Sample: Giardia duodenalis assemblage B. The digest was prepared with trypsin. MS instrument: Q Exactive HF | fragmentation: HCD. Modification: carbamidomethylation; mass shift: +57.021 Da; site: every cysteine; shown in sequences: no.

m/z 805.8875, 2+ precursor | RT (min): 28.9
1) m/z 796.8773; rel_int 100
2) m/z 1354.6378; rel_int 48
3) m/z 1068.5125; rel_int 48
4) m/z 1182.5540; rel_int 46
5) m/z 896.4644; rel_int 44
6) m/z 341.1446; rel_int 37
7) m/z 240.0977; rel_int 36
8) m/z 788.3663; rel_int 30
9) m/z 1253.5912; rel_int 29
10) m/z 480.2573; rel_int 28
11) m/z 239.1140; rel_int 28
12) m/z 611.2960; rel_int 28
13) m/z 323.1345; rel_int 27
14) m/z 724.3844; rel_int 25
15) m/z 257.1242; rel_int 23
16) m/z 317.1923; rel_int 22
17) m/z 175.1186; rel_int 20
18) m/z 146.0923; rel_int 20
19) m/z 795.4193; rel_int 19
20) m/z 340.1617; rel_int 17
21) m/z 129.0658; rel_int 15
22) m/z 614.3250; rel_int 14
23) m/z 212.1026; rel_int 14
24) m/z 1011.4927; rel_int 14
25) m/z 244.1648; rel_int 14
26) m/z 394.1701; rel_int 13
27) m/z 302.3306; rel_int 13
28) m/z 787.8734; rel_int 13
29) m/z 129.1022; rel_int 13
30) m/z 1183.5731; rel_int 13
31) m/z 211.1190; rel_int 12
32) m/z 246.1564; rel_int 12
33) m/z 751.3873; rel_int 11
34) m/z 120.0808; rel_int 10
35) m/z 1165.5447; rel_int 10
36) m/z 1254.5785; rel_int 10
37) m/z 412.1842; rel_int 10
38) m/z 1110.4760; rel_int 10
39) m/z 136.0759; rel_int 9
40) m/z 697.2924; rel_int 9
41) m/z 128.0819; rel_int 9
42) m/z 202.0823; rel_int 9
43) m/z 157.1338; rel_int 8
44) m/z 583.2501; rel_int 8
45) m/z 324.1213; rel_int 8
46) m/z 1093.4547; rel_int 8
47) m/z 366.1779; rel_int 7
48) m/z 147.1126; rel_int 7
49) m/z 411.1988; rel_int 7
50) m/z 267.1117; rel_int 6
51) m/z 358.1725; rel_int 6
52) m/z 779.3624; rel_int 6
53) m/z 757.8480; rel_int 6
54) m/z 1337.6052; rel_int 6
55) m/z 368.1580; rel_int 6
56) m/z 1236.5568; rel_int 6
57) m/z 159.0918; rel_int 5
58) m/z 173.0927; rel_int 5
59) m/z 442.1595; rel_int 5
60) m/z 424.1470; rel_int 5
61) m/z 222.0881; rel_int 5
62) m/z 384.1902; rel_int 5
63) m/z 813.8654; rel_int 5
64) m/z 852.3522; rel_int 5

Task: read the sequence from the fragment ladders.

For the precursor at m/z 805.8875 in charge state 2+, the neutral mass is 1609.760 Da.

y ladder as read from the C-terminus, with water plus a proton (19.018) as the base:
y1 175.1186: +156.1008 = R
y2 246.1564: +71.0378 = A
y3 317.1923: +71.0359 = A
y4 480.2573: +163.0650 = Y
y5 611.2960: +131.0387 = M
y6 724.3844: +113.0884 = L/I
y7 795.4193: +71.0349 = A
y8 896.4644: +101.0451 = T
y9 1011.4927: +115.0283 = D
y10 1068.5125: +57.0198 = G
y11 1182.5540: +114.0415 = N
y12 1253.5912: +71.0372 = A
y13 1354.6378: +101.0466 = T
Mass difference, last y ion to MH+: 256.13 = tentatively Q + Q

With a proton (1.007) as the starting point, the b ladder from the N-terminus reads:
b2 257.1242: +256.1169 = tentatively Q + Q
b3 358.1725: +101.0483 = T

Sequence with mass gaps: (256.1169 Da)TANGDTALMYAAR. L stands for leucine or isoleucine, which have the same mass.

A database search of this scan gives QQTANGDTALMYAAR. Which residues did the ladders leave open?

256.1169: QQ, 256.117 by calculation
The peptide's calculated mass is 1609.752 Da.

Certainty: fairly confident, 90%
Annotated peaks:
| m/z | ion |
|---|---|
| 136.0759 | Y immonium |
| 173.0927 | internal-TA |
| 175.1186 | y1 |
| 239.1140 | b2-H2O |
| 240.0977 | b2-NH3 |
| 246.1564 | y2 |
| 257.1242 | b2 |
| 317.1923 | y3 |
| 340.1617 | b3-H2O |
| 341.1446 | b3-NH3 |
| 358.1725 | b3 |
| 411.1988 | b4-H2O |
| 412.1842 | b4-NH3 |
| 480.2573 | y4 |
| 583.2501 | b6-NH3 |
| 611.2960 | y5 |
| 697.2924 | b7-H2O |
| 724.3844 | y6 |
| 795.4193 | y7 |
| 796.8773 | precursor-H2O²⁺ |
| 896.4644 | y8 |
| 1011.4927 | y9 |
| 1068.5125 | y10 |
| 1182.5540 | y11 |
| 1236.5568 | y12-NH3 |
| 1253.5912 | y12 |
| 1337.6052 | y13-NH3 |
| 1354.6378 | y13 |